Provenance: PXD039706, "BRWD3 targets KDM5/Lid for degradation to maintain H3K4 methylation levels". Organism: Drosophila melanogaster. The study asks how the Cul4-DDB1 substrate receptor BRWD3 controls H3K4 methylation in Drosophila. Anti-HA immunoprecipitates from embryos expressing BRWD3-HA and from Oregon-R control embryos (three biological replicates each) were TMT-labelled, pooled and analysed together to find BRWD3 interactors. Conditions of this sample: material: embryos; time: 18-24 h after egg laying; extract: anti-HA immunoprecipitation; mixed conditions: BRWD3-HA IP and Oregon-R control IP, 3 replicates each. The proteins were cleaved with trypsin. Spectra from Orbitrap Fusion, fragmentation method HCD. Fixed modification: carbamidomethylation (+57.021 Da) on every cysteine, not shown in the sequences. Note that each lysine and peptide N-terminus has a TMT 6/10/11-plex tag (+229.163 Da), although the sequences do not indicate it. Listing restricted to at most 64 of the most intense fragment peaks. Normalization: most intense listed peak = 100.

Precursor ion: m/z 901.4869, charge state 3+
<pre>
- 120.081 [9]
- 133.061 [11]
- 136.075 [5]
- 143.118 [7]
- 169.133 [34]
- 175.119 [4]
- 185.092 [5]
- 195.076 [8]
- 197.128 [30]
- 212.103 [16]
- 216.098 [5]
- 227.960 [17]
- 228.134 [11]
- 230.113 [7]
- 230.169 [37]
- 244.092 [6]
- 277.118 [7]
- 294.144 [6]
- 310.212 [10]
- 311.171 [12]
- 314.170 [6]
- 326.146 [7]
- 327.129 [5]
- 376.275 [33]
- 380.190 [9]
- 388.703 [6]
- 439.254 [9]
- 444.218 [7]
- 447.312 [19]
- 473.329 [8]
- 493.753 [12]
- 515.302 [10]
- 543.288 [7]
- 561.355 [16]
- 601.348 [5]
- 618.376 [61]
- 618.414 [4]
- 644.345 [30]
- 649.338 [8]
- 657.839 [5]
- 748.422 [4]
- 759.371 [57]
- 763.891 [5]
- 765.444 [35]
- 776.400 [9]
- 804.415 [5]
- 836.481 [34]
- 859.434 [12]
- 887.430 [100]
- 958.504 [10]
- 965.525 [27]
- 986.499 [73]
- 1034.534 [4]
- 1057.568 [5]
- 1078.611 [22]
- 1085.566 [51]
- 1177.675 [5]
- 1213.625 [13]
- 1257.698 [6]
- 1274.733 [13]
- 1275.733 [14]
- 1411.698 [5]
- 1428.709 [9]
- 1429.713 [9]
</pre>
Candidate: GS[+27.9949]LEDQVVQTNPVLEAFGNAK (85%)
Mods: formylation on S2 | Molecular formula: C113[13C]8H194N28[15N]2O39 | Calculated monoisotopic mass: 2701.4329 Da | Error: +2.2 ppm | Order not fixed by the main ion series: G1-L3, T10-N11
Peak annotations:
<pre>
- 120.081 [9] <imm F>
- 133.061 [11] <?>
- 136.075 [5] <?>
- 143.118 [7] <?>
- 169.133 [34] <PV-28 internal>
- 175.119 [4] <?>
- 185.092 [5] <?>
- 195.076 [8] <?>
- 197.128 [30] <PV internal>
- 212.103 [16] <NP internal>
- 216.098 [5] <TN internal>
- 227.960 [17] <?>
- 228.134 [11] <QV internal>
- 230.113 [7] <QT internal>
- 230.169 [37] <cleaved tag>
- 244.092 [6] <DQ internal>
- 277.118 [7] <?>
- 294.144 [6] <?>
- 310.212 [10] <PVL internal>
- 311.171 [12] <NPV internal>
- 314.170 [6] <LEA internal>
- 326.146 [7] <?>
- 327.129 [5] <?>
- 376.275 [33] <y1>
- 380.190 [9] <?>
- 388.703 [6] <?>
- 439.254 [9] <PVLE internal>
- 444.218 [7] <?>
- 447.312 [19] <y2>
- 473.329 [8] <?>
- 493.753 [12] <?>
- 515.302 [10] <b3>
- 543.288 [7] <?>
- 561.355 [16] <y3>
- 601.348 [5] <y4-17>
- 618.376 [61] <y4>
- 618.414 [4] <?>
- 644.345 [30] <b4>
- 649.338 [8] <?>
- 657.839 [5] <?>
- 748.422 [4] <y5-17>
- 759.371 [57] <b5>
- 763.891 [5] <?>
- 765.444 [35] <y5>
- 776.400 [9] <?>
- 804.415 [5] <?>
- 836.481 [34] <y6>
- 859.434 [12] <a6>
- 887.430 [100] <b6>
- 958.504 [10] <a7>
- 965.525 [27] <y7>
- 986.499 [73] <b7>
- 1034.534 [4] <?>
- 1057.568 [5] <a8>
- 1078.611 [22] <y8>
- 1085.566 [51] <b8>
- 1177.675 [5] <y9>
- 1213.625 [13] <b9>
- 1257.698 [6] <y10-17>
- 1274.733 [13] <y10>
- 1275.733 [14] <y10+i>
- 1411.698 [5] <b11-17>
- 1428.709 [9] <b11>
- 1429.713 [9] <b11+i>
</pre>